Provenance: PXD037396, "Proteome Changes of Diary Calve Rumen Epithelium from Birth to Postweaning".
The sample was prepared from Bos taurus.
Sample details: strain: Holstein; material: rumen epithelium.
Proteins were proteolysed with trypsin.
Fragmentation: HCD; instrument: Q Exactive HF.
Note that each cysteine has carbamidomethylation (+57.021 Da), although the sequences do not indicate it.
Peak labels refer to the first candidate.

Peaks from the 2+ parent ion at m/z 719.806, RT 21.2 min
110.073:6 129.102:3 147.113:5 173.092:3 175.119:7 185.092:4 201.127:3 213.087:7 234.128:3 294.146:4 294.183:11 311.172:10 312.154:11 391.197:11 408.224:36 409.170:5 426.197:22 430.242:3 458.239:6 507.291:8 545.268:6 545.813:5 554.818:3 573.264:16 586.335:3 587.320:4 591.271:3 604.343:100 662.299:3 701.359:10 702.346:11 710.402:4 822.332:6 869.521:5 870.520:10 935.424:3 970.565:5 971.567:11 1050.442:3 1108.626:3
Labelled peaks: 110.073: immonium H, 129.102: y1-H2O, 147.113: y1, 173.092: a2, 591.271: y4, 662.299: y5, 822.332: y6, 935.424: y7, 1050.442: y8
Peptide: EASTDICAFCHK
Conf.: 0.90
PTMs: only the fixed ones
Chemical formula: C59H91N17O21S2
Matched intensity: 9%
Cleavages seen: 6 of 11
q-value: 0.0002
Order not shown by the fragments: E1-T4, F9-H11